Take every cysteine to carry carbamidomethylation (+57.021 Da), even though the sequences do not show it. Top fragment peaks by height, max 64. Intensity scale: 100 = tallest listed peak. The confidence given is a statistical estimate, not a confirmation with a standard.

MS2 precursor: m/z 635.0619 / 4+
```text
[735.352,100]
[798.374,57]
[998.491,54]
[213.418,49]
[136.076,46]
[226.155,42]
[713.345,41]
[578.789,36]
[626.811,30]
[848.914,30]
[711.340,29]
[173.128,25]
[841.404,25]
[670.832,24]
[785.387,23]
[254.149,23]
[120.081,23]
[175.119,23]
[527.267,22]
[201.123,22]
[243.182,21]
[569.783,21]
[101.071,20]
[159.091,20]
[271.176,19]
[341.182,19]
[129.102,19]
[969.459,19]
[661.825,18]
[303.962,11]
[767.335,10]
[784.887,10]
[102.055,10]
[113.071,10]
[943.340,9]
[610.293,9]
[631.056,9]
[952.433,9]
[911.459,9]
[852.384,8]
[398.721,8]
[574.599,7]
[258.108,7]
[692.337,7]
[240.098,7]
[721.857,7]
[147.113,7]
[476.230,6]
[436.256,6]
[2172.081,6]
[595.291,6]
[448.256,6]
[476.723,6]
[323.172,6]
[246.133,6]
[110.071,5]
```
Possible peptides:
  RRPSDENSITPSEVQQWTNHR - 90%
Mods: none; Molecular formula: C105H165N37O37; Precursor mass error: +0.7 ppm; Share of listed intensity explained: 41%; Bonds covered: 8 of 20; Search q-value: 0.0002; Taxon: Mus musculus; Order not fixed by the main ion series: R1-T10, P11-S12, T18-H20
Fragment annotation:
```text
[735.352,100] "b13++"
[798.374,57] "none"
[998.491,54] "none"
[213.418,49] "none"
[136.076,46] "none"
[226.155,42] "none"
[713.345,41] "y5"
[578.789,36] "b10++"
[626.811,30] "none"
[848.914,30] "b15++"
[711.340,29] "none"
[173.128,25] "none"
[841.404,25] "y6"
[670.832,24] "b12++"
[785.387,23] "none"
[254.149,23] "none"
[120.081,23] "none"
[175.119,23] "y1"
[527.267,22] "y4"
[201.123,22] "none"
[243.182,21] "none"
[569.783,21] "b10-H2O++"
[101.071,20] "imm Q"
[159.091,20] "imm W"
[271.176,19] "none"
[341.182,19] "none"
[129.102,19] "none"
[969.459,19] "y7"
[661.825,18] "b12-H2O++"
[303.962,11] "none"
[767.335,10] "none"
[784.887,10] "b14++"
[102.055,10] "imm E"
[113.071,10] "none"
[943.340,9] "none"
[610.293,9] "none"
[631.056,9] "none"
[952.433,9] "y7-NH3"
[911.459,9] "none"
[852.384,8] "none"
[398.721,8] "none"
[574.599,7] "none"
[258.108,7] "none"
[692.337,7] "none"
[240.098,7] "none"
[721.857,7] "none"
[147.113,7] "none"
[476.230,6] "y7-H2O++"
[436.256,6] "none"
[2172.081,6] "none"
[595.291,6] "b5-NH3"
[448.256,6] "none"
[476.723,6] "y7-NH3++"
[323.172,6] "none"
[246.133,6] "none"
[110.071,5] "imm H"
```

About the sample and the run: The analysed material came from Mus musculus. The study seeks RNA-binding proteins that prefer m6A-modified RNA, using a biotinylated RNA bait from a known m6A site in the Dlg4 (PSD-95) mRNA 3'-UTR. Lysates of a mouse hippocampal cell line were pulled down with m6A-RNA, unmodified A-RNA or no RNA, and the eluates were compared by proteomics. Sample details: strain: mHippoE-2; material: hippocampal cell line lysate; extract: RNA pulldown, streptavidin-agarose, biotin elution. Digestion enzyme: trypsin. Which instrument? Q Exactive HF.